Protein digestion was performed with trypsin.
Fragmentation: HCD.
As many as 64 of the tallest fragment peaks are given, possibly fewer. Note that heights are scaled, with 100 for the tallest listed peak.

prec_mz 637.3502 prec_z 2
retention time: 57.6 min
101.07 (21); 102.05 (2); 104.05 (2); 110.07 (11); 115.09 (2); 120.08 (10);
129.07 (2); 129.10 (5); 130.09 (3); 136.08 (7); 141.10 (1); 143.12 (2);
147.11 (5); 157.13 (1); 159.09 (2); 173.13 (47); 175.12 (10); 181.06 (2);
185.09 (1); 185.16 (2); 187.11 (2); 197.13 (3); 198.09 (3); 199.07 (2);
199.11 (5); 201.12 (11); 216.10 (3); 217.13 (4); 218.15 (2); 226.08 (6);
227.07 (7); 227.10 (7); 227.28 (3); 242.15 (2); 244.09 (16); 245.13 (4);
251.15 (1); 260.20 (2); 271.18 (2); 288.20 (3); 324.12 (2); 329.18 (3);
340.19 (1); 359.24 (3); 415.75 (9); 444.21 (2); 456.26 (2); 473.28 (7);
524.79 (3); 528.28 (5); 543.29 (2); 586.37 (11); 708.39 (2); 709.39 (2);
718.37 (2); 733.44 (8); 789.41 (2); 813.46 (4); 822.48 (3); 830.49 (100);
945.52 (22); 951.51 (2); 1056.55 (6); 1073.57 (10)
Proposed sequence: SLQDPFLNALR - 99%
Molecular formula: C57H92N16O17
Theoretical neutral mass: 1272.6826 Da
Bonds covered: 9 of 10
Neutral mass: 1272.686 Da
Cleavage: one end was not made by the enzyme
Order not fixed by the main ion series: S1-L2
Peak annotations: 101.07 -> immonium Q; 120.08 -> immonium F; 173.13 -> a(2); 175.12 -> y(1); 201.12 -> b(2); 216.10 -> int(QD-CO); 217.13 -> int(PF-CO); 242.15 -> int(LQ); 244.09 -> int(QD); 245.13 -> int(PF); 271.18 -> y(2)-NH3; 288.20 -> y(2); 329.18 -> b(3); 359.24 -> y(3); 415.75 -> y(7)²⁺; 444.21 -> b(4); 456.26 -> y(4)-NH3; 473.28 -> y(4); 528.28 -> y(9)-H2O²⁺; 543.29 -> int(PFLNA); 586.37 -> y(5); 733.44 -> y(6); 813.46 -> y(7)-NH3; 830.49 -> y(7); 945.52 -> y(8); 1056.55 -> y(9)-NH3; 1073.57 -> y(9)